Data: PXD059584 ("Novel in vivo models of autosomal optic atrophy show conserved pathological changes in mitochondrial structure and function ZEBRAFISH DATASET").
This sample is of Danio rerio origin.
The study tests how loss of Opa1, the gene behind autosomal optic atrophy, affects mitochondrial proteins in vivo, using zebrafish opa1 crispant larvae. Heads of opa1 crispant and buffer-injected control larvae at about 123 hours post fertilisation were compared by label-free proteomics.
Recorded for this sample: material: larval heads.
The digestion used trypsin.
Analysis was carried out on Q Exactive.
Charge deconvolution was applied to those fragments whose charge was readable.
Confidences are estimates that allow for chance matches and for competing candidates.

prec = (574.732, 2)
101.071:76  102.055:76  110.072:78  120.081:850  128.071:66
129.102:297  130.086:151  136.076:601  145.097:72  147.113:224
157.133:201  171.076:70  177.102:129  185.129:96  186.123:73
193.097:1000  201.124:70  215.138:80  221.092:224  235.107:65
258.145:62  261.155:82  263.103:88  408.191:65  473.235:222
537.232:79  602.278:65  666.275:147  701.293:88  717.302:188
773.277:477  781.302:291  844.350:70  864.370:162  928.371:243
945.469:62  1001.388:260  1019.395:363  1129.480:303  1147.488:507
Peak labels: 193.10 -> a(2), 120.08 -> immonium F, 136.08 -> immonium Y, 129.10 -> y(1)-H2O, 781.30 -> y(6), 928.37 -> y(7), 147.11 -> y(1), 221.09 -> b(2), 473.24 -> y(4)-CH4SO, 717.30 -> y(6)-CH4SO, 864.37 -> y(7)-CH4SO, 130.09 -> y(1)-NH3, 666.28 -> y(5), 263.10 -> internal FD, 261.16 -> y(2), 537.23 -> y(4), 102.06 -> immonium E, 602.28 -> y(5)-CH4SO, 235.11 -> internal FD-CO, 408.19 -> y(3)
Likeliest peptide: GYFDEEM[+15.9949]NK, secure
Formula: C49H69N11O19S
Calculated monoisotopic mass: 1147.4492 Da
Explained intensity: 62%
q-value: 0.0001
Protein: Epiplakin isoform X1 (eppk1, A0AC58HX54)
Organism: Danio rerio
Measured neutral mass: 1147.449 Da